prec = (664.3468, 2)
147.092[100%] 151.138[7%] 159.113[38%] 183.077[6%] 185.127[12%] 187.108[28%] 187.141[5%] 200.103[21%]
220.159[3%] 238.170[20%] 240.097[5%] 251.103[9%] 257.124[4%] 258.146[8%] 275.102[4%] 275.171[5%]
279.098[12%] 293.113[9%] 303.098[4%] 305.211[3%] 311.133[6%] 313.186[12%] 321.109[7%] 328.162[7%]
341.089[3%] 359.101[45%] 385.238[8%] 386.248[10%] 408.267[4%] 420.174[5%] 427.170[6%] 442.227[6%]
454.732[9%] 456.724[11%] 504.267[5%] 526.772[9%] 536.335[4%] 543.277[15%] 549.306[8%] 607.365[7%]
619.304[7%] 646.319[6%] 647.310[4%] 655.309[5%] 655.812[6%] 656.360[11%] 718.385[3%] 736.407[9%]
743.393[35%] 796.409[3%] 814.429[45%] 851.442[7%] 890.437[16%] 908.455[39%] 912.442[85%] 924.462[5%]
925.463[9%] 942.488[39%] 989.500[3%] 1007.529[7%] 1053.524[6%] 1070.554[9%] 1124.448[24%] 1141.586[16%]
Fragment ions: 185.127 is y1 +R[Label:13C(6)15N(4)], 313.186 is y2 +Q, 442.227 is y3 +E, 543.277 is y4 +T, 656.360 is y5 +L, 743.393 is y6 +S, 814.429 is y7 +A, 942.488 is y8 +Q, 1070.554 is y9 +Q, 1141.586 is y10 +A, 187.108 is b2 +SV, 258.146 is b3 +A, 925.463 is y8-NH3, 1053.524 is y9-NH3, 526.772 is y9-H2O^2+, 655.309 is b7-NH3, 159.113 is a2, 328.162 is internal AQQ
Suggested sequence: SVAQQASLTEQR[Label:13C(6)15N(4)] (99%)
PTMs: a heavy SILAC label on R12
Calculated mass: 1326.6767 Da
Explained intensity: 35%
Observed mass: 1326.679 Da
Order taken from the database: S1-V2

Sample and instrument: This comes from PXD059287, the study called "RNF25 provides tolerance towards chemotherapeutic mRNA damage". Sample from Homo sapiens. Conditions of this sample: strain: HAP1; material: cells; dose: 5 µM; time: 4 hours; extract: diGly (ubiquitin remnant) peptide enrichment. For digestion, trypsin was used. Recorded with HCD fragmentation (instrument: Q Exactive Plus).